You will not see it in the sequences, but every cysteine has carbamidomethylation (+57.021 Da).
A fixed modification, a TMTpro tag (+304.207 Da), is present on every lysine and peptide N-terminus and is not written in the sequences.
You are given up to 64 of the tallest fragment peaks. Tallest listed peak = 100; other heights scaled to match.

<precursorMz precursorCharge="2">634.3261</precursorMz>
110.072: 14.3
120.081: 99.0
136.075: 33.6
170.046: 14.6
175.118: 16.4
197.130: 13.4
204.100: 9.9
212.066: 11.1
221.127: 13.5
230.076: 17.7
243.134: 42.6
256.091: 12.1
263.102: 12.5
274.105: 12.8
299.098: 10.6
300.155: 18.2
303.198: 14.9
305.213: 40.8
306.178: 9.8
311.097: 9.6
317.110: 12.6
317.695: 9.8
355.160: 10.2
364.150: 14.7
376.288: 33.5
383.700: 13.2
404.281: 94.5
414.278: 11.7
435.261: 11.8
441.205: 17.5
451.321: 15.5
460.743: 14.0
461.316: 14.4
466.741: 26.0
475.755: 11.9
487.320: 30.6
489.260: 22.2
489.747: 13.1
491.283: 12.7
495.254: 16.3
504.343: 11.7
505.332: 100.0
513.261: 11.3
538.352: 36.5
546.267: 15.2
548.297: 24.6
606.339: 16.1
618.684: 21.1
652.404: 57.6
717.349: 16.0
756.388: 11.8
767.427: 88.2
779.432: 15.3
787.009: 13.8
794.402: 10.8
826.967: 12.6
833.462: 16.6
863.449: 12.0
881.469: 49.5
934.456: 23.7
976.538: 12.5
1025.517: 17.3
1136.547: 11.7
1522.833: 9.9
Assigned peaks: 243.134 y2 +E[-18.0106]L, 300.155 y3 +G, 404.281 b1 +V, 505.332 b2 +T, 652.404 b3 +F, 767.427 b4 +D, 881.469 b5 +N, 1025.517 b7 +SG, 1136.547 b8 +E[-18.0106], 487.320 b2-H2O, 863.449 b5-H2O, 376.288 a1, 230.076 DN internal, 256.091 SGE[-18.0106] internal, 263.102 FD internal, 299.098 DNS-H2O internal, 317.110 DNS internal, 364.150 TFD internal, 120.081 immonium F, 305.213 cleaved tag
Possible identities:
* VTFDNSGE[-18.0106]L: 0.60
* VTFDNS[-18.0106]GEL: 0.30
Positional isomers that this scan does not fully resolve.
Organism: Homo sapiens
Precursor neutral mass: 1266.638 Da

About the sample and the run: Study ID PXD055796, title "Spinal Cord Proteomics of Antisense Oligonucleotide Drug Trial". Sample species: Homo sapiens. The sample: run type: fraction series; material: spinal cord tissue; extract: high-pH reversed-phase peptide fraction; fraction: 56. Proteins were proteolysed with trypsin. The measurements used Orbitrap Astral as the mass spectrometer and HCD for fragmentation.